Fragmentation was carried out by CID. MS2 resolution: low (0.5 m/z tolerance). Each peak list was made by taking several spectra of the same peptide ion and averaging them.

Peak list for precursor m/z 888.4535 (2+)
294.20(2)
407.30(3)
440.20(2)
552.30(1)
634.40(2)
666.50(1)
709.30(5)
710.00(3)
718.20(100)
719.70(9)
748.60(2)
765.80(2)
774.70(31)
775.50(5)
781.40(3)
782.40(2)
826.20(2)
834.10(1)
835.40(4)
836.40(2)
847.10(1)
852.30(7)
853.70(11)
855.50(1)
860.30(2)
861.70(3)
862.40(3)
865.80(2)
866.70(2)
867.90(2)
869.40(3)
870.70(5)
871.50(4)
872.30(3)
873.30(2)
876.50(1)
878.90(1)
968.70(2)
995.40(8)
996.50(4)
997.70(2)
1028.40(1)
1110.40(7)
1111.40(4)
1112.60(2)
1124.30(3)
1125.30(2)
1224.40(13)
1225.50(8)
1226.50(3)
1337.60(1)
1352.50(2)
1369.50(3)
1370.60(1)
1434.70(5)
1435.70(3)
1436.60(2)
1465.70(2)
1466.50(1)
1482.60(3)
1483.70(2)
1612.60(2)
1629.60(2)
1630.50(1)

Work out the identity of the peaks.
y2 294.20
y3 407.30
y12(2+) 718.20
y13(2+) 774.70
b7 781.40
b7+i 782.40
y7 835.40
y7+i 836.40
y8 995.40
y8+i 996.50
y9 1110.40
y9+i 1111.40
b10-H2O 1124.30
y10 1224.40
y10+i 1225.50
b12-NH3 1352.50
b12 1369.50
b12+i 1370.60
y12 1434.70
y12+i 1435.70
b13 1482.60
b13+i 1483.70

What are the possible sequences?
#1 LDLPINDC(cam)SNNLLFK | 0.99

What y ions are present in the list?
y2, y3, y7, y8, y9, y10, y12 and y13.